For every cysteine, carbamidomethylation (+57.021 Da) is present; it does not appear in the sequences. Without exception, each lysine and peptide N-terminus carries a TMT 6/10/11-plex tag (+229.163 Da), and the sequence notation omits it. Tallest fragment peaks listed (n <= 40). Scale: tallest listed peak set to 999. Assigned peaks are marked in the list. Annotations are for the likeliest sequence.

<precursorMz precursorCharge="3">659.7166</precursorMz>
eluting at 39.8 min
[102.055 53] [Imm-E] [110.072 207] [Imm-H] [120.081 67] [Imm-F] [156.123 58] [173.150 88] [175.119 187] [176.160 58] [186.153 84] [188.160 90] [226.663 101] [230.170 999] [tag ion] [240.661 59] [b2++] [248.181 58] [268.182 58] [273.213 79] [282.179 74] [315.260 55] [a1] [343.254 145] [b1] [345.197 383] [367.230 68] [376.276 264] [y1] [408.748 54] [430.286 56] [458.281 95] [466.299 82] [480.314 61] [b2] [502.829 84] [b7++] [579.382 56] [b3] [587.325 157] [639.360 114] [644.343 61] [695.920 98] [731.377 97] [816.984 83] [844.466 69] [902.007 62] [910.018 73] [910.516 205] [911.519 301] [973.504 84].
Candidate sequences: {"LHVAIIQM[+15.9949]SSFEK": "90%"}
Molecular formula: C84[13C]8H151N19[15N]2O24S; Error: +5.5 ppm; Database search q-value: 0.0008; Source protein: Cyclic nucleotide-binding domain-containing protein (A0AAQ4VMQ6); Location: 519-531; Observed mass: 1976.128 Da; Stretches of unproven order: A4-Q7, M8-E12

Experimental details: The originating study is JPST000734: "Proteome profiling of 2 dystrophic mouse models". The sample material stems from Mus musculus. Experimental condition: strain: C57BL/6 background; material: tibialis anterior muscle; health: mixed: healthy and Duchenne muscular dystrophy models; time: 16 weeks of age; multiplexed genotypes: wild type, mdx, mdx52 (3 mice each); fraction: IEF fraction 61. Cleaved with trypsin. The spectra come from Q Exactive, and fragmentation was by HCD.